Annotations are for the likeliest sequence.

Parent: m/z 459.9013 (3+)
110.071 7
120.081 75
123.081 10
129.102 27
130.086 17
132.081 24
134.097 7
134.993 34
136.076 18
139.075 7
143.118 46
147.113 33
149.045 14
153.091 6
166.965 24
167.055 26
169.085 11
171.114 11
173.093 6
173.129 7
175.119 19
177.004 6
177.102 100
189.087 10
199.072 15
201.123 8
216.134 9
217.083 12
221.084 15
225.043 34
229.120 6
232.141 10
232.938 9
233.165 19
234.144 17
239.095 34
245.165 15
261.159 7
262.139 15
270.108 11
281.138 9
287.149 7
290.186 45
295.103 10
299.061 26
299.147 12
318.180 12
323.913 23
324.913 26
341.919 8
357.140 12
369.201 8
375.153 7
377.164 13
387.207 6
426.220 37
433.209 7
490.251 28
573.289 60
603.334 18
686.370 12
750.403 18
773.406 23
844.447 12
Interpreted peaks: 175.119 (y1); 232.141 (y2); 369.201 (y3); 426.220 (y4); 573.289 (y5); 287.149 (y5^2+); 686.370 (y6); 773.406 (y7); 387.207 (y7^2+); 844.447 (y8); 318.180 (b2); 433.209 (b3); 177.102 (a1); 290.186 (a2); 375.153 (int. DTAS); 110.071 (immonium H); 120.081 (immonium F)
Rank 1: [+57.0215]-FIDTASIFGHGR (60%); FID[+57.0215]TASIFGHGR (10%)
Too few site-determining ions to place the modification firmly.
Precursor neutral mass: 1376.682 Da

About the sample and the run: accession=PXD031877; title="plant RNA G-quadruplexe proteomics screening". The origin of the sample is Arabidopsis thaliana. Experimental condition: material: 7-day-old seedling lysate. Digest: trypsin. Acquisition was done on Q Exactive HF-X.